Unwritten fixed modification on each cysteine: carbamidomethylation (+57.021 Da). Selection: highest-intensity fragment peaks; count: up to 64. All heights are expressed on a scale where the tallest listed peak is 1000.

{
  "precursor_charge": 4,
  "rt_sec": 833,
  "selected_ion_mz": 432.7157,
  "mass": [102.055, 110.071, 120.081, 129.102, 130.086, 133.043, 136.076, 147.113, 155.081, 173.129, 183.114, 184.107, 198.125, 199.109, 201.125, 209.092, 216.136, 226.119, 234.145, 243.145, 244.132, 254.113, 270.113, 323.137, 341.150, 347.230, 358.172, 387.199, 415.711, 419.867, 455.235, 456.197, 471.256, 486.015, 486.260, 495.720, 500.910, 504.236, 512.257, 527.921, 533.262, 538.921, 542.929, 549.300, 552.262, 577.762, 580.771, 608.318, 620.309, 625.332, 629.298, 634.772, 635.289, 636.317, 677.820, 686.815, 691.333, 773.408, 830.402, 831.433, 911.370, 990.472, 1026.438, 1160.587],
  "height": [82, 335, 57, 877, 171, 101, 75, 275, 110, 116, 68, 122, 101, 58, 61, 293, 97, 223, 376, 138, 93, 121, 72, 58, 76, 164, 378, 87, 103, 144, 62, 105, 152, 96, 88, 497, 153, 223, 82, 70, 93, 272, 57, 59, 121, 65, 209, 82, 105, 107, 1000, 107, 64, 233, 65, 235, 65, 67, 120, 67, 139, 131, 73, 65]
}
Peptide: INKDPGLCGHSSDISK
Estimated probability: 99%
Precursor mass error: +1.7 ppm
Backbone bonds with an ion: 13 of 15
Source protein: Filaggrin (FLG, P20930)
Residues: 4032-4047
Measured neutral mass: 1726.834 Da
Fragment ions: immonium H at 110.071 | y1-H2O at 129.102 | y1-NH3 at 130.086 | immonium C(cam) at 133.043 | y1 at 147.113 | PG internal at 155.081 | IS-CO internal at 173.129 | IS-H2O internal at 183.114 | IS internal at 201.125 | y2-H2O at 216.136 | y2 at 234.145 | NK internal at 243.145 | KD internal at 244.132 | y3 at 347.230 | NKD internal at 358.172 | y7^2+ at 387.199 | y12^3+ at 419.867 | b4 at 471.256 | y9^2+ at 495.720 | y14^3+ at 500.910 | b15^3+ at 527.921 | y15^3+ at 538.921 | y10^2+ at 552.262 | y11^2+ at 580.771 | b6 at 625.332 | y12^2+ at 629.298 | y6 at 636.317 | y13^2+ at 686.815 | y8 at 830.402

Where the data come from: The sample analysed here came from Homo sapiens. The experiment used HCD for fragmentation.